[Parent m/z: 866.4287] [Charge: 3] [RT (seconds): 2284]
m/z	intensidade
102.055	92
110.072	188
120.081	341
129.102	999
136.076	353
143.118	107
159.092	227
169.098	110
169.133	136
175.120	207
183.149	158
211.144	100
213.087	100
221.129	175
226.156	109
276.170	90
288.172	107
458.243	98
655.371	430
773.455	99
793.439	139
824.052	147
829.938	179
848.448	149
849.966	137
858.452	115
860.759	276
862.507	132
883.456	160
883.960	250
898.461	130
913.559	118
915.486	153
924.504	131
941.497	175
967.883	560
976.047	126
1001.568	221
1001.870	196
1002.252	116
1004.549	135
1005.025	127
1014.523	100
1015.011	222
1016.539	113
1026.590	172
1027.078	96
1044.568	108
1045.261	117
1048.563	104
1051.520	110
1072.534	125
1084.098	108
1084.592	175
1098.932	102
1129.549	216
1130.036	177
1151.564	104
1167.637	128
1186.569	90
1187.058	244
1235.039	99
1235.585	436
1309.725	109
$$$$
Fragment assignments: immonium E at 102.055; immonium F at 120.081; immonium Y at 136.076; y1 at 175.120; b2 at 226.156; y4++ at 288.172; y7++ at 458.243; precursor-NH3+++ at 860.759; y15++ at 883.456; y15++ iso1 at 883.960; y7-NH3 at 898.461; y7 at 915.486; y17++ at 1014.523; y20++ at 1186.569
Best hit: KPDNDFDAFAEAVYVPQDMIRR (fairly high, 90%)
Modified residues: none
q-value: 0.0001
Neutral mass: 2596.264 Da

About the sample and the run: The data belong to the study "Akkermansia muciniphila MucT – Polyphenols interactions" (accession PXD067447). Material from Akkermansia muciniphila ATCC BAA-835 was analysed. Sample conditions: strain: MucT (ATCC BAA-835); material: cells; medium: basal medium; treatment: vehicle control; time: 21 h. The sample was digested using trypsin. Setup: Orbitrap Exploris 480, HCD.